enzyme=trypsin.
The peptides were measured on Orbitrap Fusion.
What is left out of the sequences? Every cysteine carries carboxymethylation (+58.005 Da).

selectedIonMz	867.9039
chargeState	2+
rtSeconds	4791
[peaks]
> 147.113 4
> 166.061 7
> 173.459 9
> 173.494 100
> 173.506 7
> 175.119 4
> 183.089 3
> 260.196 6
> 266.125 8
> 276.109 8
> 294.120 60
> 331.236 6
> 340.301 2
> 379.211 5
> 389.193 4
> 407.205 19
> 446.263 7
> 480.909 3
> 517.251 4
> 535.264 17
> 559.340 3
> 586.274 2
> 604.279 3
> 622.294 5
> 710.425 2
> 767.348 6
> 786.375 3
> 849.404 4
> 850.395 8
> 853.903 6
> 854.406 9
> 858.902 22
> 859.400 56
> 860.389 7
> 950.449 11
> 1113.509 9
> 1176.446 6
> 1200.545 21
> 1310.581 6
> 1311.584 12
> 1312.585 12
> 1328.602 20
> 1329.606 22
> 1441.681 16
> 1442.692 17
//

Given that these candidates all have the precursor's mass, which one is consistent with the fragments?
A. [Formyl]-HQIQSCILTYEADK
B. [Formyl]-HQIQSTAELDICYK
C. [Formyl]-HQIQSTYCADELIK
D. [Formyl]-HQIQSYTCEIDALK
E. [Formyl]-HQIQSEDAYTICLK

(D)

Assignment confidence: very likely, 90%
Fragment annotation: {"147.113": "y1", "260.196": "y2", "331.236": "y3", "446.263": "y4", "559.340": "y5", "849.404": "y7", "950.449": "y8", "1113.509": "y9", "1200.545": "y10", "1328.602": "y11", "1441.681": "y12", "166.061": "b1", "294.120": "b2", "407.205": "b3", "535.264": "b4", "622.294": "b5", "1176.446": "b9", "1310.581": "y11-18", "1311.584": "y11-17", "276.109": "b2-18", "389.193": "b3-18", "517.251": "b4-18", "604.279": "b5-18", "767.348": "b6-18", "266.125": "a2", "379.211": "a3", "858.902": "parent-18^2", "859.400": "parent-17^2", "1312.585": "y11-17 iso1", "1329.606": "y11 iso1", "1442.692": "y12 iso1"}